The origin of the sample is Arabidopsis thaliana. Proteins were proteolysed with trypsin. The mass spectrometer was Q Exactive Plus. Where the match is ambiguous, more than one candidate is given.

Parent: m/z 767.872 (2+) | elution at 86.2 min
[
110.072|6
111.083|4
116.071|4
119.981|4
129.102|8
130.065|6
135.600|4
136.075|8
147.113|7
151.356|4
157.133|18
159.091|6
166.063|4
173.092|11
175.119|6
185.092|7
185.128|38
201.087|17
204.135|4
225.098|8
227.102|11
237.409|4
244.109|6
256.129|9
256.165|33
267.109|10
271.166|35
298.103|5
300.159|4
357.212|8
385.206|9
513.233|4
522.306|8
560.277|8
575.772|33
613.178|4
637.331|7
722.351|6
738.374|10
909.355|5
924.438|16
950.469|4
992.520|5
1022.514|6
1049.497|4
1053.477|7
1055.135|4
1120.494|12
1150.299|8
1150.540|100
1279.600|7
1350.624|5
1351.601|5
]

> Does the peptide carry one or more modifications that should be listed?
Negative.

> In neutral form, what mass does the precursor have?
The calculation (m/z − 1.00728) × 2 returns 1533.729 Da.

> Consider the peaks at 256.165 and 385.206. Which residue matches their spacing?
For a gap of 129.041, the match is glutamate (E), with residue mass 129.043.

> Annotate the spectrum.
{"y1": 175.119, "y4": 522.306, "y5": 637.331, "y6": 738.374, "y8": 924.438, "y9": 1053.477, "y10": 1150.540, "y10^2": 575.772, "y11": 1279.600, "y12": 1350.624, "b2": 185.128, "b3": 256.165, "b4": 385.206, "a2": 157.133, "a4": 357.212, "int(AE-CO)": 173.092, "int(AE)": 201.087, "int(EP)": 227.102}

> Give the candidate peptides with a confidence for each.
ALAEPEGETDTVFR (prob. 0.99)

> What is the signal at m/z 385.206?
m/z 385.206 = b4; the first 4 residues (ALAE), charge 1+.

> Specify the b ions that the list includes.
b2, b3 and b4.

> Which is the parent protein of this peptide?
Phenylalanine ammonia-lyase 3 (PAL3, P45725), residues 582 to 595; it is shared, with other genes numbering 2.

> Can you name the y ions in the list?
y1, y4, y5, y6, y8, y9, y10, y11 and y12.